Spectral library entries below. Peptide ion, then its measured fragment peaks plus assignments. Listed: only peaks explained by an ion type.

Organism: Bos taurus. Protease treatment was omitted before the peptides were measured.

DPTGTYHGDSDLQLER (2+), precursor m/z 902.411
175.119=13 <y1>
454.192=12 <b5-H2O>
472.202=16 <b5>
617.254=16 <b6-H2O>
635.265=15 <b6>
657.298=10 <int PTGTYH>
658.386=40 <y5>
744.329=13 <a7>
772.324=25 <b7>
860.444=35 <y7>
975.471=21 <y8>
1032.493=144 <y9>
1146.428=21 <b11>
1169.550=179 <y10>
1332.613=79 <y11>
1387.570=12 <b13>
1433.662=38 <y12>
1490.683=114 <y13>
1591.729=89 <y14>
1629.696=10 <b15>
1670.769=63 <y15-H2O>
1688.781=598 <y15>
1803.807=999 <prec>
Reliability: 0.99

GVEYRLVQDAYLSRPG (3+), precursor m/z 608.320
101.071=19 <Q immonium>
102.055=19 <E immonium>
129.102=320 <a2>
136.076=164 <Y immonium>
157.097=98 <b2>
173.092=38 <y2>
244.092=43 <int QD>
286.139=18 <b3>
315.129=12 <int QDA>
329.193=25 <y3>
357.223=17 <int LSR>
416.225=243 <y4>
520.287=16 <int YLSR>
529.309=363 <y5>
605.305=48 <b5>
690.398=25 <a6>
692.372=431 <y6>
718.388=88 <b6>
763.410=145 <y7>
789.462=44 <a7>
817.458=162 <b7>
824.927=46 <y14-H2O++>
878.437=196 <y8>
917.522=14 <a8>
927.499=12 <b8-H2O>
945.516=62 <b8>
988.483=38 <y9-H2O>
989.469=18 <y9-NH3>
1006.495=83 <y9>
1042.530=15 <b9-H2O>
1060.543=202 <b9>
1113.568=21 <b10-H2O>
1131.579=231 <b10>
1266.643=14 <a11>
1294.641=67 <b11>
1374.750=54 <y12>
1494.771=48 <b13>
1520.790=37 <y13-NH3>
1537.812=351 <y13>
1649.838=224 <y14-NH3>
1666.854=999 <y14>
Reliability: 0.99